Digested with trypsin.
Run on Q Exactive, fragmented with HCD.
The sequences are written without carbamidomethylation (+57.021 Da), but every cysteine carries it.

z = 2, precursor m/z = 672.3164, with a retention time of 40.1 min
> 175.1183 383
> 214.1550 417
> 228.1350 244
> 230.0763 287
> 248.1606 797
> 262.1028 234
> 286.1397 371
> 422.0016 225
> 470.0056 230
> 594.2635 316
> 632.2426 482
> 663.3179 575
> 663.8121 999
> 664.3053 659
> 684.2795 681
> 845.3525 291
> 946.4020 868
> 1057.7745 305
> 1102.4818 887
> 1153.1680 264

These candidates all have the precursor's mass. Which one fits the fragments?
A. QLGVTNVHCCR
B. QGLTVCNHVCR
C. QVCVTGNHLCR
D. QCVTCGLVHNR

Option A.

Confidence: 99%
Fragment assignments: 175.1183 [y1 +R] | 632.2426 [y4 +HCC] | 845.3525 [y6 +NV] | 946.4020 [y7 +T] | 1102.4818 [y9 +GV] | 214.1550 [a2] | 663.3179 [parent-18^2] | 663.8121 [parent-17^2]